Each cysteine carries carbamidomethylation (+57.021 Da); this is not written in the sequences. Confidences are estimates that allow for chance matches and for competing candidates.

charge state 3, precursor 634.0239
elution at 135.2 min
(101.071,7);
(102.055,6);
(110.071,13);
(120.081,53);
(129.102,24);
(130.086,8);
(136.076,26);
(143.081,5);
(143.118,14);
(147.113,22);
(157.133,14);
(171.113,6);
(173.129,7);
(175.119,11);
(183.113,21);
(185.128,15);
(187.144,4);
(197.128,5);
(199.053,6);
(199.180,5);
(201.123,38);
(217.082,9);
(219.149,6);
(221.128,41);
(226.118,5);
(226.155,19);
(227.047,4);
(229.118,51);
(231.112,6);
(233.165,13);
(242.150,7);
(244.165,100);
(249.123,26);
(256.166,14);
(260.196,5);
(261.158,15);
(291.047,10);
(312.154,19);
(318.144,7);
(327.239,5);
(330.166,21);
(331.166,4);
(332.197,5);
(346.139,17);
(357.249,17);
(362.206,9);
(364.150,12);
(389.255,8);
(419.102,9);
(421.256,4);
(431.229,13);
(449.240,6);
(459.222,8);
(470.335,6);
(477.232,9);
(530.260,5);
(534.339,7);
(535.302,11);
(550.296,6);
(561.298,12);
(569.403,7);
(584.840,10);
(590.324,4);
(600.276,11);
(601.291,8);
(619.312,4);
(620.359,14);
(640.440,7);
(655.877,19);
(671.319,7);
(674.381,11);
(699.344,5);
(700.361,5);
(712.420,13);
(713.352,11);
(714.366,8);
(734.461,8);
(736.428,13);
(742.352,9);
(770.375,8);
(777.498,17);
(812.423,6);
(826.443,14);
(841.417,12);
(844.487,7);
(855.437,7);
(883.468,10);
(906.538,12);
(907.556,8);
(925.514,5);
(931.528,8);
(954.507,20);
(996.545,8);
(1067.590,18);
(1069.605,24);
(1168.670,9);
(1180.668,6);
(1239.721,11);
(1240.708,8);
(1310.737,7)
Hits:
#1 LDTFLAAVYEHAVILPK, high
Elemental formula: C91H142N20O24
Calculated mass: 1899.0506 Da
Error: -0.4 ppm
Intensity explained: 68%
Bond coverage: 15 of 16
Protein match: Pantetheinase (Vnn1, Q9Z0K8)
Protein's organism: Mus musculus
Precursor neutral mass: 1899.050 Da
Peptide ends: one end was not made by the enzyme
Annotated peaks:
| m/z | ion |
|---|---|
| 102.055 | imm. E |
| 110.071 | imm. H |
| 120.081 | imm. F |
| 129.102 | y_1-H2O |
| 130.086 | y_1-NH3 |
| 136.076 | imm. Y |
| 143.081 | internal AA |
| 143.118 | internal AV-CO |
| 147.113 | y_1 |
| 157.133 | internal LA-CO |
| 171.113 | internal AV |
| 185.128 | internal LA |
| 201.123 | a_2 |
| 217.082 | internal DT |
| 221.128 | internal TF-CO |
| 226.155 | y_2-H2O |
| 229.118 | b_2 |
| 231.112 | internal TF-H2O |
| 233.165 | internal FL-CO |
| 242.150 | internal AAV |
| 244.165 | y_2 |
| 249.123 | internal TF |
| 256.166 | internal LAA |
| 261.158 | internal FL |
| 312.154 | b_3-H2O |
| 330.166 | b_3 |
| 332.197 | internal FLA |
| 346.139 | internal DTF-H2O |
| 357.249 | y_3 |
| 362.206 | internal TFL |
| 364.150 | internal DTF |
| 389.255 | y_7^2 |
| 421.256 | internal HAVI |
| 449.240 | a_4 |
| 459.222 | b_4-H2O |
| 470.335 | y_4 |
| 477.232 | b_4 |
| 535.302 | y_9^2 |
| 569.403 | y_5 |
| 584.840 | y_10^2 |
| 590.324 | b_5 |
| 620.359 | y_11^2 |
| 640.440 | y_6 |
| 655.877 | y_12^2 |
| 712.420 | y_13^2 |
| 777.498 | y_7 |
| 906.538 | y_8 |
| 1069.605 | y_9 |
| 1168.670 | y_10 |
| 1239.721 | y_11 |
| 1310.737 | y_12 |

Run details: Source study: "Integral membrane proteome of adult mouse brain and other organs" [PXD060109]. Organism: Mus musculus. Sample details: genotype: wild type; material: lung; extract: integral membrane fraction (carbonate-extracted); time: adult. Digestion protease: trypsin.